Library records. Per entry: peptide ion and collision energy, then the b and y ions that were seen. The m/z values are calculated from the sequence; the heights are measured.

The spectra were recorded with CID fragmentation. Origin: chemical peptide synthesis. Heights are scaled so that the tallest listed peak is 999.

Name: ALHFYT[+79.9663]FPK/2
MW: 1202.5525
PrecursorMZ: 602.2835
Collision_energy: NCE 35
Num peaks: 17
185.128 10 b2
244.166 120 y2
322.187 310 b3
391.234 280 y3
441.694 40 y6 2+
469.256 130 b4
480.704 20 b7 2+
510.223 999 y7 2+
566.765 60 y8 2+
572.248 50 y4
632.319 70 b5
735.311 80 y5
813.333 20 b6
882.380 260 y6
960.402 70 b7
1019.439 50 y7
1057.454 10 b8

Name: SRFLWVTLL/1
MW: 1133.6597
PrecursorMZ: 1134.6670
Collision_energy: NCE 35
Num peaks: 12
346.234 20 y3
391.209 50 b3
445.302 20 y4
504.293 120 b4
631.381 30 y5
690.372 410 b5
744.465 180 y6
789.441 300 b6
890.488 430 b7
891.534 20 y7
1003.572 999 b8
1047.635 50 y8

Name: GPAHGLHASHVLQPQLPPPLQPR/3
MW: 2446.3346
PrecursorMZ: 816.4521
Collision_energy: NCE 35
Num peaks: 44
272.172 20 y2
305.687 10 y5 2+
354.214 30 y6 2+
400.230 10 y3
402.740 100 y7 2+
459.282 20 y8 2+
483.239 30 b10 2+
532.773 50 b11 2+
533.283 80 b6
571.838 210 y10 2+
589.315 80 b12 2+
610.367 50 y5
635.867 60 y11 2+
653.344 769 b13 2+
670.342 80 b7
692.409 40 y12 2+
701.871 60 b14 2+
707.420 110 y6
741.379 140 b8
741.943 50 y13 2+
765.900 210 b15 2+
804.473 999 y7
822.442 20 b16 2+
828.411 50 b9
853.989 20 y15 2+
870.968 50 b17 2+
889.507 40 y16 2+
917.557 100 y8
919.495 50 b18 2+
958.037 50 y17 2+
965.470 30 b10
1014.579 20 y18 2+
1024.563 40 b20 2+
1043.089 30 y19 2+
1045.615 60 y9
1064.538 70 b11
1088.592 50 b21 2+
1111.619 20 y20 2+
1142.668 440 y10
1147.137 20 y21 2+
1177.623 130 b12
1270.727 20 y11
1305.681 310 b13
1643.876 30 b16